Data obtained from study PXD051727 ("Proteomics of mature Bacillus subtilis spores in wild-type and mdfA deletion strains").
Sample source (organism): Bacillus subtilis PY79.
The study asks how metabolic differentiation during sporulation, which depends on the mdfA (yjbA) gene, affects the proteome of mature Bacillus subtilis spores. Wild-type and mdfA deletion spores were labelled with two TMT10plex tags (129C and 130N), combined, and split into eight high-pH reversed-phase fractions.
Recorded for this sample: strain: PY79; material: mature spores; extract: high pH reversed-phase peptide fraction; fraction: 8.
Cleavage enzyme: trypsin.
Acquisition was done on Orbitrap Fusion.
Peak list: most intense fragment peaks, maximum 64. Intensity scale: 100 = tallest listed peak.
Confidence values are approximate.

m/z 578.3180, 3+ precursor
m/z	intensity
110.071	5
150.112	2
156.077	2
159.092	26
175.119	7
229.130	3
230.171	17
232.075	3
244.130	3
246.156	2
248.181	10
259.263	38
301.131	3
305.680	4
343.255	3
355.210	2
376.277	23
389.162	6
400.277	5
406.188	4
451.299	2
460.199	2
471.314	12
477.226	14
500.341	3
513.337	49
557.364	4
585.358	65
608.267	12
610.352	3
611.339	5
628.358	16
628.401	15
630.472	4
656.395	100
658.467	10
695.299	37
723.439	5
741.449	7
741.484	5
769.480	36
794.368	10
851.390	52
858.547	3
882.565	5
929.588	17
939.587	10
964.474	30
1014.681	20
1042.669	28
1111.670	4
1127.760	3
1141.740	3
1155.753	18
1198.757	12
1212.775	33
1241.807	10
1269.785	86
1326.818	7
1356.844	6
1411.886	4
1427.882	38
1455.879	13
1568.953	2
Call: (+229.16)-LGANAILGVSMAC(+57.02)AR [firm]
Modifications: a TMT 6/10/11-plex tag on the N-terminus and carbamidomethylation on C13
Molecular formula: C70[13C]4H130N21[15N]O21S2
Intensity explained: 47%
Bonds covered: 14 of 14
From protein: Enolase (eno, P37869)
Protein positions: 106-120
Precursor neutral mass: 1731.932 Da
Order not shown by the fragments: none
Peaks accounted for:
110.071	5	unknown
150.112	2	unknown
156.077	2	unknown
159.092	26	unknown
175.119	7	y1+
229.130	3	y2-NH3+
230.171	17	tag ion
232.075	3	AC(+57.02) internal
244.130	3	GVS internal
246.156	2	y2+
248.181	10	unknown
259.263	38	unknown
301.131	3	unknown
305.680	4	unknown
343.255	3	b1+
355.210	2	unknown
376.277	23	unknown
389.162	6	y3-NH3+
400.277	5	b2+
406.188	4	y3+
451.299	2	unknown
460.199	2	y4-NH3+
471.314	12	b3+
477.226	14	y4+
500.341	3	unknown
513.337	49	unknown
557.364	4	a4+
585.358	65	b4+
608.267	12	y5+
610.352	3	unknown
611.339	5	unknown
628.358	16	unknown
628.401	15	a5+
630.472	4	unknown
656.395	100	b5+
658.467	10	unknown
695.299	37	y6+
723.439	5	unknown
741.449	7	unknown
741.484	5	a6+
769.480	36	b6+
794.368	10	y7+
851.390	52	y8+
858.547	3	unknown
882.565	5	b7+
929.588	17	unknown
939.587	10	b8+
964.474	30	y9+
1014.681	20	unknown
1042.669	28	unknown
1111.670	4	unknown
1127.760	3	unknown
1141.740	3	unknown
1155.753	18	unknown
1198.757	12	unknown
1212.775	33	unknown
1241.807	10	unknown
1269.785	86	unknown
1326.818	7	unknown
1356.844	6	unknown
1411.886	4	unknown
1427.882	38	unknown
1455.879	13	unknown
1568.953	2	unknown